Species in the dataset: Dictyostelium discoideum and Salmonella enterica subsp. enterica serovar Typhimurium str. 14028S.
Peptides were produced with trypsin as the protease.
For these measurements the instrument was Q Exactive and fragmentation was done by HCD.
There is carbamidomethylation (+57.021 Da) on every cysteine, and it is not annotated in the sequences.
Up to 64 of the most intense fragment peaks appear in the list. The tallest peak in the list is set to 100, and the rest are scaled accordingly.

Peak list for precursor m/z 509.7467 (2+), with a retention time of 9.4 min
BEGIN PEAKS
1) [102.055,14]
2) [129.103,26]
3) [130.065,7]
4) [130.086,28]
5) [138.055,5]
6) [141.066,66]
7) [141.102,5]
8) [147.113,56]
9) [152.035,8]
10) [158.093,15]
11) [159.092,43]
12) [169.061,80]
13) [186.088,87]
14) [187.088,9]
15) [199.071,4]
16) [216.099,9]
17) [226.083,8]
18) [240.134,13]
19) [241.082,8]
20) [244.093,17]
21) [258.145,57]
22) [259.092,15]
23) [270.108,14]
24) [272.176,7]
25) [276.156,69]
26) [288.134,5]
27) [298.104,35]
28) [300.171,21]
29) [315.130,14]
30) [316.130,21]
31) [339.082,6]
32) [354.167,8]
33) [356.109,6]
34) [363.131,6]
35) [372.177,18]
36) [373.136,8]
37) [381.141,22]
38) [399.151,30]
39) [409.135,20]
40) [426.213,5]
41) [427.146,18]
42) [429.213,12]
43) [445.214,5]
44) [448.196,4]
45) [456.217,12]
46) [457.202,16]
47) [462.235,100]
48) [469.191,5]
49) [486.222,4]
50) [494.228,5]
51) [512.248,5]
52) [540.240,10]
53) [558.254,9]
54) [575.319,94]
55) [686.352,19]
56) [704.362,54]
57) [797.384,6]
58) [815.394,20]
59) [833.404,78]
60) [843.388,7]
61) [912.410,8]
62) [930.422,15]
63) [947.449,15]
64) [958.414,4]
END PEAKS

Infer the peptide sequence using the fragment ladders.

Precursor m/z 509.7467, charge 2+, neutral mass 1017.479 Da.

y-ion series, C-terminus onward, starting at 19.018 (water plus a proton):
y1 147.113: +128.095 = K
y2 276.156: +129.043 = E
y3 462.235: +186.079 = W
y4 575.319: +113.084 = L/I
y5 704.362: +129.043 = E
y6 833.404: +129.042 = E
y7 947.449: +114.045 = N
From the last y ion to the intact peptide (MH+): 71.04 = A

b series, reading in from the N-terminus, initial value a proton (1.007):
b2 186.088: +185.081 = possibly A + N, or G + Q (order not shown)
b3 315.130: +129.042 = E

The peptide ANEELWEK is the match, with a theoretical mass of 1017.477 Da. Note that the steps do not separate L from I.

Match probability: 0.99
Peak identities: y3 462.235, y4 575.319, b2 186.088, b2-NH3 169.061, y6 833.404, y2 276.156, y2-H2O 258.145, y1 147.113, y5 704.362, imm. W 159.092, b3-NH3 298.104, y1-NH3 130.086, y1-H2O 129.103, internal-WE 316.130, internal-LW 300.171, y6-H2O 815.394, y5-H2O 686.352, b4-NH3 427.146, internal-EEL 372.177, internal-NE 244.093, a2 158.093, y7-NH3 930.422, internal-EE 259.092, y7 947.449, imm. E 102.055, b3 315.130, internal-ELW 429.213, internal-NE-CO 216.099, internal-EELW 558.254, internal-NEE 373.136, internal-NE-H2O 226.083, internal-EE-H2O 241.082, internal-EEL-H2O 354.167, internal-LW-CO 272.176, internal-WE-CO 288.134, internal-NEEL 486.222